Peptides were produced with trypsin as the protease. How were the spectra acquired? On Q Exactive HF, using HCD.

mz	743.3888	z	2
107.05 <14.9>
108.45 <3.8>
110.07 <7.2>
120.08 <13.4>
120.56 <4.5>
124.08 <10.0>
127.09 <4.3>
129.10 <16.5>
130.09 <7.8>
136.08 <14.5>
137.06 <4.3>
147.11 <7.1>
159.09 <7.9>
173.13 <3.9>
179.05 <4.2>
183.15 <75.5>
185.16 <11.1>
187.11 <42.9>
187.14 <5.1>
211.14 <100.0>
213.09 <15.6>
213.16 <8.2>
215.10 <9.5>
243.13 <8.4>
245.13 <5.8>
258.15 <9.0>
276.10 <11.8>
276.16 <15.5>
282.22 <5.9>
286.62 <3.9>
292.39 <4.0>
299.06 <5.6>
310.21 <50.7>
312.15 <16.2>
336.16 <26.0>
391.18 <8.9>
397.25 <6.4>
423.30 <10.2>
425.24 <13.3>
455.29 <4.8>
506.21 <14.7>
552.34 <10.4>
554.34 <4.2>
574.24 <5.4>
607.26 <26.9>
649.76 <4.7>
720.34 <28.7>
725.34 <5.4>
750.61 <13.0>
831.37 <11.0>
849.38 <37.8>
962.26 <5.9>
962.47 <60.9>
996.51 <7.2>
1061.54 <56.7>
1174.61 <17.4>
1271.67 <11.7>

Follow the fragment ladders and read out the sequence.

Precursor: m/z 743.3888; charge: 2+; neutral mass: 1484.763 Da.

y ladder from the C-terminus, baseline water + proton = 19.018:
y1 147.11: +128.09 = K
y2 276.16: +129.05 = E
y3 391.18: +115.02 = D
y4 506.21: +115.03 = D
y5 607.26: +101.05 = T
y6 720.34: +113.08 = L/I
y7 849.38: +129.04 = E
y8 962.47: +113.09 = L/I
y9 1061.54: +99.07 = V
y10 1174.61: +113.07 = L/I
y11 1271.67: +97.06 = P
The whole peptide (MH+) lies 214.10 above the last y ion, matching a gap that fits D + V (order open)

Here is the b series, read from the N-terminus and starting from a proton (1.007):
b2 215.10: +214.09 = a gap that fits D + V (order open)
b3 312.15: +97.05 = P
b4 425.24: +113.09 = L/I

Sequence with mass gaps: <214.09>PLVLELTDDEK. L stands for leucine or isoleucine, which have the same mass.

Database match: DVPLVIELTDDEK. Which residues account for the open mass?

- DV: calculated 214.095, observed 214.09
Total: 1484.761 Da calculated, 1484.763 Da from the precursor.

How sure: confident
Matched peaks: 147.11 y1, 276.16 y2, 391.18 y3, 506.21 y4, 607.26 y5, 720.34 y6, 849.38 y7, 962.47 y8, 1061.54 y9, 1174.61 y10, 1271.67 y11, 215.10 b2, 312.15 b3, 425.24 b4, 129.10 y1-H2O, 130.09 y1-NH3, 258.15 y2-H2O, 831.37 y7-H2O, 187.11 a2, 397.25 a4, 183.15 int. PL-CO, 185.16 int. LV-CO, 211.14 int. PL, 213.16 int. LV, 243.13 int. IE, 310.21 int. VPL, 423.30 int. PLVI, 455.29 int. LVIE, 552.34 int. PLVIE